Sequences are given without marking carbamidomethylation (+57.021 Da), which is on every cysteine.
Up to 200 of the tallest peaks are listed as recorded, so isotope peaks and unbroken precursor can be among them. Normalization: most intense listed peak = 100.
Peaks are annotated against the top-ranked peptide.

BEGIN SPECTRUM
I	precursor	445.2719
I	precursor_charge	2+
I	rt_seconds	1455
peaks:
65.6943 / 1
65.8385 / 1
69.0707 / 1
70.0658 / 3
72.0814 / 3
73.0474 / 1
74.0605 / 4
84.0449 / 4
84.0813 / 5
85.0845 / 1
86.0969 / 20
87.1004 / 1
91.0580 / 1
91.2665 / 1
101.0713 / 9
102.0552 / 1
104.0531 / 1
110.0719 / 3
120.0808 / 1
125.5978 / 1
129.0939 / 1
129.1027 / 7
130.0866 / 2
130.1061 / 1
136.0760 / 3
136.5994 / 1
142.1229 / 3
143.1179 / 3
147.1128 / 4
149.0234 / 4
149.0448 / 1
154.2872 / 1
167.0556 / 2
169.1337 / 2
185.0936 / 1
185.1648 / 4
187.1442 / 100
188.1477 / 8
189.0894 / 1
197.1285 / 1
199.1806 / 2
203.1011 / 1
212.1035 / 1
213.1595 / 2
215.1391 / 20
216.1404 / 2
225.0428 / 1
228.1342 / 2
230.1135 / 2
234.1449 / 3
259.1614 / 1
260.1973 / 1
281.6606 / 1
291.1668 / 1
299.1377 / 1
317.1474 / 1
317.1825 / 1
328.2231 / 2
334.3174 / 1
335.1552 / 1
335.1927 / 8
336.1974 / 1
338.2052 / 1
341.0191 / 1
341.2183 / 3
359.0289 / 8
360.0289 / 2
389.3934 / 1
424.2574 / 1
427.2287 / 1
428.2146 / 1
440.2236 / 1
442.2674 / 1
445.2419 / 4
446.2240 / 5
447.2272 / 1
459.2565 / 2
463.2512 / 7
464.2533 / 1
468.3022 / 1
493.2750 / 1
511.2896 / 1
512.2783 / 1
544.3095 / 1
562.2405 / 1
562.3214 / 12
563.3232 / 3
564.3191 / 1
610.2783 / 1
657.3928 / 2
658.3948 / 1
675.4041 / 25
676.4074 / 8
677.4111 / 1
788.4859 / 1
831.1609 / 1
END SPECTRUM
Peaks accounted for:
- y1 +K, 147.1128
- y2 +S, 234.1449
- y3 +T, 335.1927
- y4 +Q, 463.2512
- y5 +V, 562.3214
- y5^2, 281.6606
- y6 +I, 675.4041
- y6^2, 338.2052
- y7 +I, 788.4859
- b2 +TI, 215.1391
- b3 +I, 328.2231
- y1-18, 129.1027
- y1-17, 130.0866
- y3-18, 317.1825
- y4-18, 445.2419
- y5-18, 544.3095
- y6-18, 657.3928
- b2-18, 197.1285
- a1, 74.0605
- a2, 187.1442
- int. IV-28, 185.1648
- int. QT-18, 212.1035
- int. IV, 213.1595
- int. VQ, 228.1342
- int. QT, 230.1135
- int. QTS-18, 299.1377
- int. QTS, 317.1474
- int. IVQ, 341.2183
- int. IVQT, 442.2674
- imm(V), 72.0814
- imm(Q-17), 84.0449
- imm(K-17), 84.0813
- imm(L/I), 86.0969
- imm(Q), 101.0713
- imm(K-17) 13C, 85.0845
- imm(L/I) 13C, 87.1004
- y1-18 13C, 130.1061
- a2 13C, 188.1477
- b2 13C, 216.1404
- y3 13C, 336.1974
- y4 13C, 464.2533
- y5 13C, 563.3232
- y6-18 13C, 658.3948
- y6 13C, 676.4074
- y6 13C2, 677.4111
Interpretation: TIIVQTSK - 99%
Modifications: none | Elemental formula: C39H72N10O13 | Mass error: +1.4 ppm | Explained intensity: 84% | Cleavages seen: 7 of 7 | Neutral mass: 888.529 Da

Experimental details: Origin (species): Homo sapiens. Sample details: strain: U2OS; treatment: untreated; time: 0 h; extract: His10-SUMO-2 conjugate purification (denaturing). Digestion enzyme: trypsin. For these spectra the fragmentation method was HCD.